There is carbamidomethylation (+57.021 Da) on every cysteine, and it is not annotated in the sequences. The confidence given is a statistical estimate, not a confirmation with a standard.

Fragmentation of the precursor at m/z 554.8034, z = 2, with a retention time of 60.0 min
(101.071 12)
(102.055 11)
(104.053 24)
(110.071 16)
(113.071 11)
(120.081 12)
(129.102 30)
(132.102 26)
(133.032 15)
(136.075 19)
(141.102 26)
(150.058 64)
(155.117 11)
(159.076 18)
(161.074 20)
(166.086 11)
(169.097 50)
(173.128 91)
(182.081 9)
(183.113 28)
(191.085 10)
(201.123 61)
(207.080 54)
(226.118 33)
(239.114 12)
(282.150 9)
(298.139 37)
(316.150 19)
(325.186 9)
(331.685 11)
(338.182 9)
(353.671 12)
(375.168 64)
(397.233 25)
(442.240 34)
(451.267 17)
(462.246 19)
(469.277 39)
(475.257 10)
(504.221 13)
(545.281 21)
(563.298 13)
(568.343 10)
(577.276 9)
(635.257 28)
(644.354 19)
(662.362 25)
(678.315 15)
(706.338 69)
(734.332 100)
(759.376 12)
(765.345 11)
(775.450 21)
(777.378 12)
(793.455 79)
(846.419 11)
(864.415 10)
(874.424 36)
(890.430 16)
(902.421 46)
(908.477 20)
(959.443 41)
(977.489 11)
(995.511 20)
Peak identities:
- 101.071: immonium Q
- 110.071: immonium H
- 132.102: y1
- 173.128: a2
- 183.113: b2-H2O
- 201.123: b2
- 298.139: b3-H2O
- 316.150: b3
- 325.186: int PQV
- 338.182: int VHT
- 397.233: y7 2+
- 451.267: y4-H2O
- 462.246: int PQVH
- 469.277: y4
- 568.343: y5
- 662.362: int PQVHTV
- 759.376: b7-H2O
- 775.450: y7-H2O
- 777.378: b7
- 793.455: y7
- 908.477: y8
- 977.489: b9
- 995.511: y9
Matches:
* LSDPQVHTVL: firm
Modifications: none
Molecular formula: C49H81N13O16
Theoretical neutral mass: 1107.5924 Da
Precursor error: -0.2 ppm
Matched intensity: 37%
Bond coverage: 7 of 9
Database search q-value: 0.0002
Protein: Cytoplasmic dynein 1 heavy chain 1 (DYNC1H1, Q14204)
Precursor neutral mass: 1107.592 Da

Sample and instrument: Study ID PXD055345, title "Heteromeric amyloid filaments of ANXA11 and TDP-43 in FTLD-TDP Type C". Source organism: Homo sapiens. Cleavage enzyme: chymotrypsin. Spectra were acquired by HCD fragmentation; the instrument was Q Exactive Plus.